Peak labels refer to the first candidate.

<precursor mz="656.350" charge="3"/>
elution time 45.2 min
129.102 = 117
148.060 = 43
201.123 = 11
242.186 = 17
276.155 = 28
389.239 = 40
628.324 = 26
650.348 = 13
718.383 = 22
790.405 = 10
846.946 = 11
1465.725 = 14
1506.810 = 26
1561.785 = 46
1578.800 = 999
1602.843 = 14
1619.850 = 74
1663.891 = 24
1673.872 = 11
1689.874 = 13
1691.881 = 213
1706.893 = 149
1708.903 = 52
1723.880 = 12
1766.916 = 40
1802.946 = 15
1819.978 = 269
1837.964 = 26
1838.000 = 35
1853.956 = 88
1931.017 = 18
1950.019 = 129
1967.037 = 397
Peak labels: 1578.800: b13 | 1967.037: prec | 1819.978: b15 | 1691.881: b14 | 1853.956: y15 | 1619.850: y13 | 1561.785: b13-NH3 | 148.060: y1 | 1766.916: y14 | 389.239: y3 | 276.155: y2 | 1663.891: a14 | 718.383: b6 | 242.186: internal IK | 1802.946: b15-NH3 | 650.348: prec-H2O³⁺ | 1673.872: b14-H2O | 201.123: b2
Peptide call: LSFVRDLNQYRADIKE, probability 0.90
Modifications: none
Monoisotopic mass: 1966.0272 Da
Backbone bonds with an ion: 7 of 15
Source protein: Transferrin receptor protein 1 (TFRC, P02786)
Residues: 619-634
Protein's organism: Homo sapiens
Measured neutral mass: 1966.028 Da

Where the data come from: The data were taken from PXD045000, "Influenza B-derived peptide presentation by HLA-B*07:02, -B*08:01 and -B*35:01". Sampled organism(s): Homo sapiens. The study identifies influenza B virus peptides presented by HLA-B*07:02, -B*08:01 and -B*35:01, using C1R B-lymphoblastoid cells transfected with each allele, infected with influenza B or left uninfected, and profiling HLA class I immunopeptidomes. This deposit holds the uninfected C1R.B*07:02 and C1R.B*35:01 samples, each split into 9 peptide fraction pools. Experimental condition: strain: C1R.B*07:02; material: B-lymphoblastoid cells; genotype: transfected with HLA-B*07:02; treatment: uninfected; extract: HLA class I peptides immunopurified with W6/32 antibody; fraction: pool 3. Protease digestion: not performed. MS/MS acquired on Q Exactive.